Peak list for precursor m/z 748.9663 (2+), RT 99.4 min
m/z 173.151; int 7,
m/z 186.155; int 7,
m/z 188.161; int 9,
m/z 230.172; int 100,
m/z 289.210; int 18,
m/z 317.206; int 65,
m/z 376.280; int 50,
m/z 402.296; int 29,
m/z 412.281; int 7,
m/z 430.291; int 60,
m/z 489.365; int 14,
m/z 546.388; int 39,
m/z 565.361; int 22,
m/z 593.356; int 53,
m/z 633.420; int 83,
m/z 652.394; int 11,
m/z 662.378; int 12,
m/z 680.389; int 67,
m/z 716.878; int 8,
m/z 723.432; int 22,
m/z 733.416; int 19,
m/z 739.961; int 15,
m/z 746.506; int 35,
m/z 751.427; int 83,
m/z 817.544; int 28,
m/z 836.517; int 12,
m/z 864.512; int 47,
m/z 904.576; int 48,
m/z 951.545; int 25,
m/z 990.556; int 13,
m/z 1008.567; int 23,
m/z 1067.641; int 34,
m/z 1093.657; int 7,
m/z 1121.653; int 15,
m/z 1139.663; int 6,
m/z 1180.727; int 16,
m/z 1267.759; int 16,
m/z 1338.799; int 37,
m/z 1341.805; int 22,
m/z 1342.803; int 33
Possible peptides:
#1 [TMT6plex]-SLYSAISGLK[TMT6plex], 99%
Molecular formula: C63[13C]8H119N13[15N]2O19 | Theoretical neutral mass: 1495.9016 Da | Mass error: +11.0 ppm | Neutral mass: 1495.918 Da
Explained peaks: y1 = 376.28, y2 = 489.37, y3 = 546.39, y4 = 633.42, y5 = 746.51, y6 = 817.54, y7 = 904.58, y8 = 1067.64, y9 = 1180.73, b1 = 317.21, b2 = 430.29, b3 = 593.36, b4 = 680.39, b5 = 751.43, b6 = 864.51, b7 = 951.55, b8 = 1008.57, b9 = 1121.65, b2-H2O = 412.28, b4-H2O = 662.38, b5-H2O = 733.42, b8-H2O = 990.56, a1 = 289.21, a2 = 402.30, a3 = 565.36, a4 = 652.39, a5 = 723.43, a6 = 836.52, a9 = 1093.66, precursor-H2O++ = 739.96, cleaved tag = 230.17

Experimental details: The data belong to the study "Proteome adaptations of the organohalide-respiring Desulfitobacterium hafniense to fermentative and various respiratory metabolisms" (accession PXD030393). Material from Desulfitobacterium hafniense DCB-2 was analysed. Sample details: strain: DCB-2; material: cells; extract: OFF-Gel peptide fraction; fraction: 12. Digestion was done with trypsin. Spectra from Orbitrap Fusion Lumos, fragmentation method HCD.